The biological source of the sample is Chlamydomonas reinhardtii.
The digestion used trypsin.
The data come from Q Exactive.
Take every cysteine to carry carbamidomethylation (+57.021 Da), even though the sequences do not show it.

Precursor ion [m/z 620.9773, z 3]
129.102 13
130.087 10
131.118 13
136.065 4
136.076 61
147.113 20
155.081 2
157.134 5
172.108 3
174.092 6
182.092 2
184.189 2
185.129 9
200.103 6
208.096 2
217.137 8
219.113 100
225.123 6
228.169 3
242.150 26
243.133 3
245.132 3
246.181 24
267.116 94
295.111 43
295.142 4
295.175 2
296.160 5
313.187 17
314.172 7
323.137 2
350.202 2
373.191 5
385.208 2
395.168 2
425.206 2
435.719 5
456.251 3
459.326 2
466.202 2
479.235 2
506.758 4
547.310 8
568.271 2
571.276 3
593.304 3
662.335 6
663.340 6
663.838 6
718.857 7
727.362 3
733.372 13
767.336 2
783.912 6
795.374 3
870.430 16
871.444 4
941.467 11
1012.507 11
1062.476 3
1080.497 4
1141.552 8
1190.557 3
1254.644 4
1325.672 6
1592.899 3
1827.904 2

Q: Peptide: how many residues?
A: The peptide is 17 residues long.

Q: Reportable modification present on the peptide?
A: Modifications to report: none.

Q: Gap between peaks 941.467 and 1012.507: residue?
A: The spacing of 71.040 matches alanine (A), whose residue mass is 71.037.

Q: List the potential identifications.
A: YMLQALEAAHADATEVK
Probability: 0.99

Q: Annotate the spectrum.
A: 129.102 -> y1-H2O+ | 130.087 -> y1-NH3+ | 136.076 -> immonium Y | 147.113 -> y1+ | 157.134 -> int AL-CO | 172.108 -> int QA-CO | 185.129 -> int AL | 200.103 -> int QA | 217.137 -> int ML-CO | 225.123 -> int LE-H2O | 228.169 -> y2-H2O+ | 242.150 -> int LQ | 243.133 -> int LE | 245.132 -> int ML | 246.181 -> y2+ | 267.116 -> a2+ | 295.111 -> b2+ | 296.160 -> int ALE-H2O | 313.187 -> int LQA | 314.172 -> int ALE | 373.191 -> int MLQ | 385.208 -> int ALEA | 395.168 -> int AHAD | 435.719 -> y8++ | 506.758 -> y10++ | 547.310 -> y5+ | 571.276 -> y11++ | 662.335 -> y6+ | 663.340 -> y13++ | 663.838 -> y13++ isotope | 718.857 -> y14-NH3++ | 727.362 -> y14++ | 733.372 -> y7+ | 783.912 -> y15++ | 870.430 -> y8+ | 941.467 -> y9+ | 1012.507 -> y10+ | 1141.552 -> y11+ | 1254.644 -> y12+ | 1325.672 -> y13+